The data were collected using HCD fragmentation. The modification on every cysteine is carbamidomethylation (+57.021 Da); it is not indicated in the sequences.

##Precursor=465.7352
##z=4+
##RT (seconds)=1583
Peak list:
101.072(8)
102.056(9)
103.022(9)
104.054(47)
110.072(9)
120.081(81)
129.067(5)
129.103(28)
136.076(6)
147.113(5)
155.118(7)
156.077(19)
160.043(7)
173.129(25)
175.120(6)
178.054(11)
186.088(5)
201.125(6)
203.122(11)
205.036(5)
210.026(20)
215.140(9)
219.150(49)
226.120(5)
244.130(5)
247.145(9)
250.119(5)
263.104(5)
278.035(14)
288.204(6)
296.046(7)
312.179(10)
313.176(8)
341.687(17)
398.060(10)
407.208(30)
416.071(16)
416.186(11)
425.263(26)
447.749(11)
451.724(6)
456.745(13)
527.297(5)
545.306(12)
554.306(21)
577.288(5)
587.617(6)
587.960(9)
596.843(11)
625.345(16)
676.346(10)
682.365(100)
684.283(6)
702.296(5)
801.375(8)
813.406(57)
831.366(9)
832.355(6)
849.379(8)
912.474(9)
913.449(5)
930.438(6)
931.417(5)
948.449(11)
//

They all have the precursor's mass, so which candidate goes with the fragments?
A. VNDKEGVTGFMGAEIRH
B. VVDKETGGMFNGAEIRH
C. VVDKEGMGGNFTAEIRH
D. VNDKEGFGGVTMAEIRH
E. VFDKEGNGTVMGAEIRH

E fits best. Counting the matched b and y ions gives 11 for A, 9 for B, 7 for C, 7 for D and 15 for E.

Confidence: strong
Fragment ions:
ion	m/z
GA-CO internal	101.072
E immonium	102.056
M immonium	104.054
H immonium	110.072
F immonium	120.081
GA internal	129.067
y1	156.077
TV-CO internal	173.129
TV internal	201.125
a2	219.150
DK internal	244.130
b2	247.145
FD internal	263.104
y2	312.179
y5^2+	313.176
y6^2+	341.687
y7^2+	407.208
y3	425.263
y8^2+	456.745
y4	554.306
y16^3+	587.617
y5	625.345
y6	682.365
y7	813.406
y8	912.474
b9-H2O	930.438
b9-NH3	931.417
b9	948.449